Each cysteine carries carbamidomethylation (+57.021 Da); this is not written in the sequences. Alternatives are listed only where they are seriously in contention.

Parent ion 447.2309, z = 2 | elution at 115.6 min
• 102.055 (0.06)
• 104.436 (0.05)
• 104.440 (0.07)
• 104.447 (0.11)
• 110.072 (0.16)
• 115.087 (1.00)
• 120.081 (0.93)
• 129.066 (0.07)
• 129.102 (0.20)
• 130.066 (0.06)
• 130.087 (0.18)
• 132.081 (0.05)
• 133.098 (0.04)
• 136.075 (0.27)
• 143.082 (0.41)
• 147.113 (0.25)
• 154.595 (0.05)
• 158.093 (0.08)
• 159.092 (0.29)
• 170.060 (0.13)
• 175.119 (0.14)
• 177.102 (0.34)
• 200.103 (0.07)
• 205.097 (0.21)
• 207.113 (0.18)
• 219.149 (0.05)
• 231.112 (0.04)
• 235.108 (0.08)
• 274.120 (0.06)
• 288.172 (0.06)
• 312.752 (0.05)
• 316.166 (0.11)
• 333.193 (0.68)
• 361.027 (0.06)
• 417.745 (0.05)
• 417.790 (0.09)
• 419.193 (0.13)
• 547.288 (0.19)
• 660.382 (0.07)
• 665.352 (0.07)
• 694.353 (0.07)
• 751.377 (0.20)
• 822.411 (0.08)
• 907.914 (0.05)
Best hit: AAGFVDWK - 99%
Molecular formula: C43H60N10O11 | Mass error: +3.3 ppm | Source protein: NAD(+) hydrolase ThsA (BB0483, A0A0H3LPW0) | Residues: 32-39 | Taxon: Bordetella bronchiseptica | Order not fixed by the main ion series: V5-D6
Marked peaks: 115.087 a2+ | 120.081 Imm-F | 333.193 y2+ | 143.082 b2+ | 177.102 internal-GF-CO | 159.092 Imm-W | 147.113 y1+ | 205.097 internal-GF | 129.102 y1-H2O+ | 751.377 y6+ | 547.288 y4+ | 130.087 y1-NH3+ | 419.193 internal-GFVD | 316.166 y2-NH3+ | 822.411 y7+ | 200.103 b3+ | 694.353 y5+ | 129.066 internal-AG

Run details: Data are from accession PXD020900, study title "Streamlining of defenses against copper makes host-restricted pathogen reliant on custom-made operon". Organism: Bordetella bronchiseptica. Experimental condition: material: cells; medium: Stainer-Scholte medium. Enzymatic digestion was performed using trypsin. Measurements were performed with Q Exactive as the instrument.